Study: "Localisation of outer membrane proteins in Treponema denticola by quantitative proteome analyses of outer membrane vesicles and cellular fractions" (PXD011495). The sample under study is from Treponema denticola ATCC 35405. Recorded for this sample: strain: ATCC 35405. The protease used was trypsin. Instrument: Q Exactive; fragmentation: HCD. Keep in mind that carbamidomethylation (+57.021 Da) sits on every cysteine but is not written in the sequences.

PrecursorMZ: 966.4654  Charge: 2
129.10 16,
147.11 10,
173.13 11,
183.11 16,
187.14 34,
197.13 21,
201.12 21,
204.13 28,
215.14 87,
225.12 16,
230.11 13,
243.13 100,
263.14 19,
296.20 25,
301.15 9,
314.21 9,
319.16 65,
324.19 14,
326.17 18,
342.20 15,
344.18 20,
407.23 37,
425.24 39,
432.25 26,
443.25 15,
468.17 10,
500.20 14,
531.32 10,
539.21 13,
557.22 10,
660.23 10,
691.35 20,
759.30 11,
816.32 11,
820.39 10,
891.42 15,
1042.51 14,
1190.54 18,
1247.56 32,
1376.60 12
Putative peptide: ELVTLEGPSDAECVIN[+0.9840]GK
ID confidence: firm
Mods: deamidation on N16
Share of listed intensity explained: 75%
Bonds covered: 14 of 17
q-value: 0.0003
Source protein: 8-amino-7-oxononanoate synthase (TDE_2194, Q73KM3)
Species: Treponema denticola
Matched peaks:
mz,ion
129.10,y1-18
147.11,y1
173.13,internal-VT-28
183.11,internal-VT-18
201.12,internal-VT
204.13,y2
215.14,a2
225.12,b2-18
243.13,b2
301.15,y3-18
314.21,a3
319.16,y3
324.19,b3-18
326.17,internal-TLE-18
342.20,b3
344.18,internal-TLE
425.24,b4-18
432.25,y4
443.25,b4
500.20,internal-PSDAE
531.32,y5
660.23,internal-PSDAEC
691.35,y6
820.39,y7
891.42,y8
1190.54,y11
1247.56,y12
1376.60,y13